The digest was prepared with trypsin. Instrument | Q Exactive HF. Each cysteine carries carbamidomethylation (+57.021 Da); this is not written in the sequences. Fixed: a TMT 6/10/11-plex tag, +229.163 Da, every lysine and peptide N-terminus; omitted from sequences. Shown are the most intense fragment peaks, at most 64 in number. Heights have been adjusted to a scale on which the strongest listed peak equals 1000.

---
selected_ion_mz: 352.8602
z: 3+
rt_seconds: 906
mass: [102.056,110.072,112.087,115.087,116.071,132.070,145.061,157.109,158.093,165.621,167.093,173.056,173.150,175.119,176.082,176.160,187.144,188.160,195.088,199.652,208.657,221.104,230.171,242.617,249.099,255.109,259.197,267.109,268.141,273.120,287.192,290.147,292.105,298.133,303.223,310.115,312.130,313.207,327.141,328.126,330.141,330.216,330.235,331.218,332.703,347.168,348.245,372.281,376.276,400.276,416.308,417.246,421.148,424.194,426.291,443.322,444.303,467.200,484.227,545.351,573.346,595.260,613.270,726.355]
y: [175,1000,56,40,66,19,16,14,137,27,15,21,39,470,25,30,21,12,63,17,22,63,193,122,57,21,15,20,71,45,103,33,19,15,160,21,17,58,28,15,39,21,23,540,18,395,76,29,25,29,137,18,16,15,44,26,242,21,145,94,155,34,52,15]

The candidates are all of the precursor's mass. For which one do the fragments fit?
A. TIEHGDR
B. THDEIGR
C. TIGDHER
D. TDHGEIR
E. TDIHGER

The peptide is TIEHGDR (A).

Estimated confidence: 99%
Fragment ions: 175.119 (y1), 290.147 (y2), 347.168 (y3), 484.227 (y4), 242.617 (y4(2+)), 613.270 (y5), 726.355 (y6), 331.218 (b1), 444.303 (b2), 573.346 (b3), 157.109 (y1-18), 158.093 (y1-17), 273.120 (y2-17), 330.141 (y3-17), 467.200 (y4-17), 595.260 (y5-18), 298.133 (y5-18(2+)), 426.291 (b2-18), 303.223 (a1), 416.308 (a2), 545.351 (a3), 145.061 (GD-28 internal), 167.093 (HG-28 internal), 173.056 (GD internal), 195.088 (HG internal), 249.099 (EH-18 internal), 267.109 (EH internal), 310.115 (HGD internal), 102.056 (Imm-E), 110.072 (Imm-H), 112.087 (Imm-R-17), 230.171 (whole tag)